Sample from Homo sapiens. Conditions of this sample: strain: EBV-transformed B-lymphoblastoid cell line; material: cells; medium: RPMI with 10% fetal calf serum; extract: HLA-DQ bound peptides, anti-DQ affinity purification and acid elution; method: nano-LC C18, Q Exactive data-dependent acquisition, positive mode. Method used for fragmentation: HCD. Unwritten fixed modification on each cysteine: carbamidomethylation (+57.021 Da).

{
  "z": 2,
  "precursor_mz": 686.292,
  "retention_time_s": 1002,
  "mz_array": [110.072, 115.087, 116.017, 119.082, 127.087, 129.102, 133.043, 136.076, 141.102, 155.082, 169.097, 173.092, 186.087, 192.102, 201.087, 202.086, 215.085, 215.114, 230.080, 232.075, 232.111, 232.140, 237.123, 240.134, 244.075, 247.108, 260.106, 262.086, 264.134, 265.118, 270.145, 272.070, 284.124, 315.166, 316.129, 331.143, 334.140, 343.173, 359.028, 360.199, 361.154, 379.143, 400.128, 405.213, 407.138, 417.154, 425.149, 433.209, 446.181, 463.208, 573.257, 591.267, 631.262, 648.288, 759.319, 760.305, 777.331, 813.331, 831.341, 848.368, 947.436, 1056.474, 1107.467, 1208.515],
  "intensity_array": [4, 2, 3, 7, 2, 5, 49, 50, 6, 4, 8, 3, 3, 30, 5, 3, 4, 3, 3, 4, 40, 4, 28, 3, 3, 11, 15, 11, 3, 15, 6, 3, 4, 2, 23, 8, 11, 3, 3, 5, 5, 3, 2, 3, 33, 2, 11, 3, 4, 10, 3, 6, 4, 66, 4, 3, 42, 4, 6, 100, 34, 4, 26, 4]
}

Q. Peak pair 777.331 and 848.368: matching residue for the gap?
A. The separation is 71.037, consistent with alanine (A) at residue mass 71.037.

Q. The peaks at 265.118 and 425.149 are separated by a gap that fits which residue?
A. The difference is 160.031, which corresponds to cysteine (C) with carbamidomethylation, residue mass 160.031.

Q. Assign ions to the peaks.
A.
463.208 y3 +CQR
591.267 y4 +Q
648.288 y5 +G
777.331 y6 +E
848.368 y7 +A
947.436 y8 +V
1107.467 y9 +C
1208.515 y10 +T
265.118 b2 +YT
425.149 b3 +C
446.181 y3-NH3
573.257 y4-H2O
631.262 y5-NH3
759.319 y6-H2O
760.305 y6-NH3
831.341 y7-NH3
247.108 b2-H2O
407.138 b3-H2O
237.123 a2
173.092 internal AE-CO
186.087 internal GQ
201.087 internal AE
232.111 internal CV-CO
244.075 internal TC-H2O
260.106 internal CV
262.086 internal TC
331.143 internal CVA
361.154 internal TCV
417.154 internal QCQ
133.043 immonium C(cam)
136.076 immonium Y

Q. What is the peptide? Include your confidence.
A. YTCVAEGQCQR
Probability: 0.99

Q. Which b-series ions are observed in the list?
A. b2 and b3.

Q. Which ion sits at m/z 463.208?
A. What appears at m/z 463.208 is y3, namely the last 3 residues (CQR), charge 1+.

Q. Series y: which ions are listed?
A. y3, y4, y5, y6, y7, y8, y9 and y10.

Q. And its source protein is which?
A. Progranulin (GRN, P28799), residues 408 to 418.